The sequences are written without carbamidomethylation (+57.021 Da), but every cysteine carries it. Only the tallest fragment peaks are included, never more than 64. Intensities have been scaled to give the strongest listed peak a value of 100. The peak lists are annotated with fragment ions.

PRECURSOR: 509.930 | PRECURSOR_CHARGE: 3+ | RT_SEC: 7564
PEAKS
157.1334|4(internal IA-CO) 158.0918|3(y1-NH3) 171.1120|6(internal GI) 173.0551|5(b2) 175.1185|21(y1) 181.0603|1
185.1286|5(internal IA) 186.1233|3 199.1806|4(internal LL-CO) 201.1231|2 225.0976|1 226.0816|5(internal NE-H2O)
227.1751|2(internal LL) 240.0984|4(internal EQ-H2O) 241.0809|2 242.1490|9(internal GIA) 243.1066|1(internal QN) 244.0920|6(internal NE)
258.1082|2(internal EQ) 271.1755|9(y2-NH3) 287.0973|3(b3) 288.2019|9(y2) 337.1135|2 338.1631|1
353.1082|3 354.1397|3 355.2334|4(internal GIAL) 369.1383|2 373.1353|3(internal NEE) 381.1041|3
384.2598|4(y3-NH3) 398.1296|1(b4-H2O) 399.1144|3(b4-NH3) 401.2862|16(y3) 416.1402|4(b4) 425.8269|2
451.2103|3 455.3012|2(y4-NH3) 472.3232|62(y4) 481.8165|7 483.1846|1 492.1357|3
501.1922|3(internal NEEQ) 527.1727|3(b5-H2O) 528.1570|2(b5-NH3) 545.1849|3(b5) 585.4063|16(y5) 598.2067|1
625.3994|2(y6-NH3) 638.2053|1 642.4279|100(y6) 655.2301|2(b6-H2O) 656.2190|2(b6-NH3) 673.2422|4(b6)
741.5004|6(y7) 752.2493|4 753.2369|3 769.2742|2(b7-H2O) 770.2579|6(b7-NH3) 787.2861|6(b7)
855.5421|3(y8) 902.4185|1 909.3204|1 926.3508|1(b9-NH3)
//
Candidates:
- GDNEEQNVGIALLR, near certain
Modified residues: none
Matched intensity: 87%
Source protein: Chaperonin GroEL (groEL, P30718)
Species: Pseudomonas aeruginosa
Measured neutral mass: 1526.768 Da

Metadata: This sample is of Pseudomonas aeruginosa PAO1 origin. Proteomic study of how zinc availability affects Pseudomonas aeruginosa, comparing cultures grown in M9 minimal medium with or without 14.2 µM added Zn2+. Strain MPAO1 and a cntM knockout unable to make the zinc-complexing metabolite pseudopaline were used, with biological triplicates analysed by both DDA and DIA. Conditions of this sample: material: cells; medium: M9 minimal medium; time: 16 h (mid-log phase). The digest was prepared with trypsin. Note that the instrument was Q Exactive.